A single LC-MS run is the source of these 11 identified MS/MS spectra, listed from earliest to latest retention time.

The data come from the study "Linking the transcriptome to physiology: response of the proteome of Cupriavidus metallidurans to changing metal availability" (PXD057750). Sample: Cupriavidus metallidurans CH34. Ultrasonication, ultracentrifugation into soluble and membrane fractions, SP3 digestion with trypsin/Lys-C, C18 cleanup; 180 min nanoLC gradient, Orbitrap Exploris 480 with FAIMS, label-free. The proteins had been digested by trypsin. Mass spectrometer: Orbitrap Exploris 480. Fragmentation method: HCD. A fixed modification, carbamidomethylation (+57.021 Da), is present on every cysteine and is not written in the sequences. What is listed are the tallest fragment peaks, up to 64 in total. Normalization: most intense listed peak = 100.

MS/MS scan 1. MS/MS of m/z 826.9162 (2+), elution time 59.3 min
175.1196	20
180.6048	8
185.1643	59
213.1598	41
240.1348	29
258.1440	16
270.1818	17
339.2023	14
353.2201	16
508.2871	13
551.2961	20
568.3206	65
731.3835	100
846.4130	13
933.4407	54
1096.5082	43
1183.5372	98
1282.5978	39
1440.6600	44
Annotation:
175.1196: y1
568.3206: y5
731.3835: y6
846.4130: y7
933.4407: y8
1096.5082: y9
1183.5372: y10
1282.5978: y11
1440.6600: y13
213.1598: b2
270.1818: b3
551.2961: y5-17
353.2201: b4-18
185.1643: a2
240.1348: int(VGT-18)
258.1440: int(VGT)
Suggested sequence: IVGTVSYSDYPPQAR 0.99
PTMs: none | Monoisotopic mass: 1651.8206 Da | Bond coverage: 10 of 14 | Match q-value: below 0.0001

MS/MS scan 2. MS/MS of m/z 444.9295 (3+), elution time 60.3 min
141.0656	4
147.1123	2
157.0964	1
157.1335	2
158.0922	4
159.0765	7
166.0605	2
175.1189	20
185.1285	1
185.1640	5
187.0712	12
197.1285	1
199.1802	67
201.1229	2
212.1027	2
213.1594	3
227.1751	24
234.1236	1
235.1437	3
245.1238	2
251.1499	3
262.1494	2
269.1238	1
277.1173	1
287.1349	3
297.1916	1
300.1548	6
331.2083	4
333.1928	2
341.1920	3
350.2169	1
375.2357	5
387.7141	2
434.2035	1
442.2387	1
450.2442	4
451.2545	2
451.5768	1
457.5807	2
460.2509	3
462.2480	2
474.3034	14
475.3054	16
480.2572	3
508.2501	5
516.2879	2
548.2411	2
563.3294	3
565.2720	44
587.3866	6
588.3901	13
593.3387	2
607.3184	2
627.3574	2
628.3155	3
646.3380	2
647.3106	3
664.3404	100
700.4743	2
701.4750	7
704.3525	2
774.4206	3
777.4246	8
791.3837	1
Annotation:
175.1189: y1
480.2572: y4
593.3387: y5
627.3574: b6
158.0922: y1-17
462.2480: y4-18
Suggested sequence: RVAATQLIAAYR 0.90
PTMs: none | Monoisotopic mass: 1331.7674 Da | Bond coverage: 4 of 11 | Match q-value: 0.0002
Likely co-fragmented peptide: LIVGGFER (2+), giving b2 227.1751, y4 508.2501, y5 565.2720, y6 664.3404, y7 777.4246

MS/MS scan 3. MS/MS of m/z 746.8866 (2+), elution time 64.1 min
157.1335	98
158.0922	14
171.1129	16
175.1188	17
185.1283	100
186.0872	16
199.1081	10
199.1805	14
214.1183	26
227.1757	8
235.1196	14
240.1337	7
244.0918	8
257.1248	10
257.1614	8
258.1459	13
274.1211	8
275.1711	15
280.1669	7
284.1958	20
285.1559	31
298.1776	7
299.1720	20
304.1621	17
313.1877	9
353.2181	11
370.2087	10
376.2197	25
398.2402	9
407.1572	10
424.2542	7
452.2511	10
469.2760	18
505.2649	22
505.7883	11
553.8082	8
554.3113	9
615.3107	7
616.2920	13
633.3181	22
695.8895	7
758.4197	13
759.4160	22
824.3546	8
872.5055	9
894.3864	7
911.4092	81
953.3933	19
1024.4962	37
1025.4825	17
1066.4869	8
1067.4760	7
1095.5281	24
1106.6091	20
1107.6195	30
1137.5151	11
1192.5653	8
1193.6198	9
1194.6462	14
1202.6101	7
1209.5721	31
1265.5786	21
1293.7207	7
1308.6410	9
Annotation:
275.1711: y2
376.2197: y3
505.2649: y4
633.3181: y5
911.4092: y7
1024.4962: y8
1095.5281: y9
1209.5721: y10
1308.6410: y11
185.1283: b2
284.1958: b3
398.2402: b4
469.2760: b5
257.1614: y2-18
258.1459: y2-17
615.3107: y5-18
616.2920: y5-17
894.3864: y7-17
452.2511: b5-17
157.1335: a2
158.0922: int(NA-28)
186.0872: int(NA)
214.1183: int(VN)
244.0918: int(DQ)
285.1559: int(VNA)
299.1720: int(NAI)
407.1572: int(YDQ)
Suggested sequence: ALVNAIYDQETQK 0.99
PTMs: none | Monoisotopic mass: 1491.7569 Da | Bond coverage: 9 of 12 | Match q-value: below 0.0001

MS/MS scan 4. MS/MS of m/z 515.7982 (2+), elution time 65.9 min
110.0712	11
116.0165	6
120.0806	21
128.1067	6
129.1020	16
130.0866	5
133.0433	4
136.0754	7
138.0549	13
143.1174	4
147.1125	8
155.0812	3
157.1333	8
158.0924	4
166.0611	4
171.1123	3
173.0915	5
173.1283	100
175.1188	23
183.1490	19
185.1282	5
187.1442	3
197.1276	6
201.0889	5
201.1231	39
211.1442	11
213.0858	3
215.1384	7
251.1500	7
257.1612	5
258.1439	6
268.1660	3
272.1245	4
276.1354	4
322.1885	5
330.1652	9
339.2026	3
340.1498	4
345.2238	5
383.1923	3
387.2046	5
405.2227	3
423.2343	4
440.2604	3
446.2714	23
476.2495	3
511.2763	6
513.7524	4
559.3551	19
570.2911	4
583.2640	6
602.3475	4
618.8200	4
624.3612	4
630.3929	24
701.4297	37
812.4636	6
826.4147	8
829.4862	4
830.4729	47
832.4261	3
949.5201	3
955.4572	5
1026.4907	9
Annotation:
175.1188: y1
345.2238: y3
446.2714: y4
559.3551: y5
630.3929: y6
701.4297: y7
830.4729: y8
201.1231: b2
330.1652: b3
158.0924: y1-17
257.1612: y2-17
812.4636: y8-18
383.1923: b4-18
173.1283: a2
143.1174: int(AV-28)
155.0812: int(TA-18)
157.1333: int(AI-28)
171.1123: int(AV)
173.0915: int(TA)
185.1282: int(AI)
187.1442: int(IT-28)
197.1276: int(IT-18)
201.0889: int(EA)
215.1384: int(IT)
272.1245: int(EAA)
Suggested sequence: SLEAAITAVR 0.99
PTMs: none | Monoisotopic mass: 1029.5819 Da | Bond coverage: 7 of 9 | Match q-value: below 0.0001

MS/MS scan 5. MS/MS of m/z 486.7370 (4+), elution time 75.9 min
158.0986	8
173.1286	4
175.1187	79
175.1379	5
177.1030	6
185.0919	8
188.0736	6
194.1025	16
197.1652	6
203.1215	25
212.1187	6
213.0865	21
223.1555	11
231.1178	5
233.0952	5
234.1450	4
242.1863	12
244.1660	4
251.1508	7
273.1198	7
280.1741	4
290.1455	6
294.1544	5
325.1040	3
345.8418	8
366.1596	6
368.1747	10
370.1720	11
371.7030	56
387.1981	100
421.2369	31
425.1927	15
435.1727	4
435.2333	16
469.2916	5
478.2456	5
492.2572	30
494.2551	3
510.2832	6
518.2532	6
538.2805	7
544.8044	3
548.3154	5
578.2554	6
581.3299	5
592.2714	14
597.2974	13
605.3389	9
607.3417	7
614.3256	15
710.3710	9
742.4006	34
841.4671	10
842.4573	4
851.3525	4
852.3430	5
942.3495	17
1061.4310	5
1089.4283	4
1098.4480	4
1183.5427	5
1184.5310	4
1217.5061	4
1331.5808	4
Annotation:
175.1187: y1
290.1455: y2
387.1981: y3
194.1025: y3^2
614.3256: y5
242.1863: b2
607.3417: b5
1183.5427: b10
592.2714: b10^2
273.1198: y2-17
370.1720: y3-17
597.2974: y5-17
185.0919: int(PD-28)
213.0865: int(PD)
366.1596: int(PMH)
494.2551: int(KPMH)
Suggested sequence: IKPMHPDFCGFQVPDR 0.90
PTMs: only the fixed ones | Monoisotopic mass: 1942.9182 Da | Bond coverage: 7 of 15 | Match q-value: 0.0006

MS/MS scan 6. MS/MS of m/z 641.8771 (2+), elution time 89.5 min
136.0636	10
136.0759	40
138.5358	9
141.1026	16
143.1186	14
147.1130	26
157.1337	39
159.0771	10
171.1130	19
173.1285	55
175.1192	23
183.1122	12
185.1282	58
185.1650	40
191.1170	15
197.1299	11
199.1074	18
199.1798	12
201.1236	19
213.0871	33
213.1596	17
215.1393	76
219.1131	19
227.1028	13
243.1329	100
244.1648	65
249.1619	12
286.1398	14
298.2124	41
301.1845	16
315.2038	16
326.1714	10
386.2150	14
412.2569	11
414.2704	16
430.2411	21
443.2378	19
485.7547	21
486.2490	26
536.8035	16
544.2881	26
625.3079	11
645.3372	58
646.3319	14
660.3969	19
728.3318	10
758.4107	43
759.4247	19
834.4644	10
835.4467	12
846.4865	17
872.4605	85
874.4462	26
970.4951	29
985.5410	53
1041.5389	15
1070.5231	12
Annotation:
175.1192: y1
386.2150: y4
443.2378: y5
544.2881: y6
645.3372: y7
758.4107: y8
872.4605: y9
985.5410: y10
185.1282: b2
298.2124: b3
157.1337: a2
Suggested sequence: ALIINLTTGPGGR 0.99
PTMs: none | Monoisotopic mass: 1281.7405 Da | Bond coverage: 9 of 12 | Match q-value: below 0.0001

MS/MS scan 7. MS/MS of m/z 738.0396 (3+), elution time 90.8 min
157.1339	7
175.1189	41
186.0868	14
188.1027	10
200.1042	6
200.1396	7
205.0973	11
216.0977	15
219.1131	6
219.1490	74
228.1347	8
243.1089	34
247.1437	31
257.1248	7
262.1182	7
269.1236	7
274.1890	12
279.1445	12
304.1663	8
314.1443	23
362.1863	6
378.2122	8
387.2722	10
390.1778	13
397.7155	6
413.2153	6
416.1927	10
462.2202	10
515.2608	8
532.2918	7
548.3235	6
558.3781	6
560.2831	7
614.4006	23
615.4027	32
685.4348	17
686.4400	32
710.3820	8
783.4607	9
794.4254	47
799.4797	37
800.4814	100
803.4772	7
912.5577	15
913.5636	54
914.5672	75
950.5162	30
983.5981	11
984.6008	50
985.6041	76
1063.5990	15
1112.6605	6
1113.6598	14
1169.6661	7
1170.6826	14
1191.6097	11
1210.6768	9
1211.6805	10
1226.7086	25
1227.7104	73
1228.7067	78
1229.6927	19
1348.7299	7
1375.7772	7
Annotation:
175.1189: y1
794.4254: y7
397.7155: y7^2
950.5162: y9
1063.5990: y10
1348.7299: y13
710.3820: y14^2
216.0977: b2
188.1027: a2
Suggested sequence: NTTEEAFAGDIIGVPNHGTIR 0.90
PTMs: none | Monoisotopic mass: 2211.0920 Da | Bond coverage: 7 of 20 | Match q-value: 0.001

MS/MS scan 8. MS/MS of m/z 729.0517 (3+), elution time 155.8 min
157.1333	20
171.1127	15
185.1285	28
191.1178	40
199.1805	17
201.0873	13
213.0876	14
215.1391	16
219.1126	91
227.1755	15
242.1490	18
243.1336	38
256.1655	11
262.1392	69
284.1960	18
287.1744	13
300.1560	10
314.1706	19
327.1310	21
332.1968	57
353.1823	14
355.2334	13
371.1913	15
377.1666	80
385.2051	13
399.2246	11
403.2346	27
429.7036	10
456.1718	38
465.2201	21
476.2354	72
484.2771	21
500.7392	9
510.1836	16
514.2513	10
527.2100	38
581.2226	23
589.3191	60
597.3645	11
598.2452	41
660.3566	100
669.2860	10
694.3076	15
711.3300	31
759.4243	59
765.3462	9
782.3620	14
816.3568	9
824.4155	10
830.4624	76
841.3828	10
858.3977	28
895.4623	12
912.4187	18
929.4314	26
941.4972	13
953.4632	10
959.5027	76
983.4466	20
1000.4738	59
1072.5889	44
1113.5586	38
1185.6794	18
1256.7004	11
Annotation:
262.1392: y2
377.1666: y3
476.2354: y4
589.3191: y5
660.3566: y6
759.4243: y7
830.4624: y8
959.5027: y9
1072.5889: y10
1185.6794: y11
1256.7004: y12
219.1126: b2
332.1968: b3
403.2346: b4
858.3977: b8
929.4314: b9
1000.4738: b10
1113.5586: b11
941.4972: y9-18
983.4466: b10-17
191.1178: a2
157.1333: int(AI-28)
171.1127: int(AV)
185.1285: int(AI)
199.1805: int(LL-28)
201.0873: int(EA)
213.0876: int(PD)
215.1391: int(LE-28)
227.1755: int(LL)
242.1490: int(AVA)
243.1336: int(LE)
256.1655: int(AIA)
284.1960: int(VAL)
300.1560: int(EAV)
314.1706: int(LEA)
327.1310: int(PDN)
355.2334: int(AVAL)
371.1913: int(EAVA)
385.2051: int(EAAL)
399.2246: int(ALVD)
456.1718: int(PDNE)
527.2100: int(PDNEA)
598.2452: int(PDNEAA)
Suggested sequence: FAIAPDNEAALLEAVALVDDK 0.99
PTMs: none | Monoisotopic mass: 2184.1314 Da | Bond coverage: 15 of 20 | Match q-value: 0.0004

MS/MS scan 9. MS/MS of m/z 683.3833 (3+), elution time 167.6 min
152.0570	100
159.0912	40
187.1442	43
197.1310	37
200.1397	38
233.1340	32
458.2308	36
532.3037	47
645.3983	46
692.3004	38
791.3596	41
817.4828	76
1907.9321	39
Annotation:
532.3037: y6
645.3983: y7
817.4828: y9
692.3004: b6
791.3596: b7
197.1310: b2-64
233.1340: a2
Suggested sequence: M(+15.99)LSSQEVLTLITALGTGIGK 0.90
PTMs: oxidation on M1 | Monoisotopic mass: 2047.1235 Da | Bond coverage: 5 of 19 | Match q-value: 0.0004

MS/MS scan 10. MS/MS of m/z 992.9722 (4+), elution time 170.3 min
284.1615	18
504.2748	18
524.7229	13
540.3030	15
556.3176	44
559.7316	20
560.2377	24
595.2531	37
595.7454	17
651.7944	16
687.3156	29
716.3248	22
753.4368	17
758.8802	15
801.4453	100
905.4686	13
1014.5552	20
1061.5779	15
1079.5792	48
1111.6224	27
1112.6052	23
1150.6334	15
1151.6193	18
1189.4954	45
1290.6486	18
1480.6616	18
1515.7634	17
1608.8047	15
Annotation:
504.2748: y4
801.4453: y7
1014.5552: y9
1290.6486: y11
716.3248: b6
559.7316: b10^2
1189.4954: b11
595.2531: b11^2
651.7944: b12^2
687.3156: b13^2
284.1615: int(VPS)
560.2377: b10^2 M+1
Suggested sequence: HICAAYTDDAALAELSSLCEAVSTEFENVPSISLER 0.90
PTMs: only the fixed ones | Monoisotopic mass: 3967.8456 Da | Bond coverage: 9 of 35 | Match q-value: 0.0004

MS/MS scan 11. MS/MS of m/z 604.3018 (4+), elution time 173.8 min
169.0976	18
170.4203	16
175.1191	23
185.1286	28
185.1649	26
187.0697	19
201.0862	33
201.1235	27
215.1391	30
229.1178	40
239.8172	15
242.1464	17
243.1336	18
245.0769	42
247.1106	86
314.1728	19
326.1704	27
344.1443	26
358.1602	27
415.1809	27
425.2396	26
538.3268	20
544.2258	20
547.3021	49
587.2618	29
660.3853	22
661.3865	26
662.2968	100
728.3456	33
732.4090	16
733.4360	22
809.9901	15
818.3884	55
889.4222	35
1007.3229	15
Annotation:
662.2968: y6
818.3884: y8
889.4222: y9
344.1443: b3
415.1809: b4
544.2258: b5
728.3456: b7
201.1235: y2-17
587.2618: y5-18
314.1728: int(LAE)
358.1602: int(DEL)
Suggested sequence: DDLAELAVDELVELAGVGEEEAK 0.90
PTMs: none | Monoisotopic mass: 2413.1748 Da | Bond coverage: 7 of 22 | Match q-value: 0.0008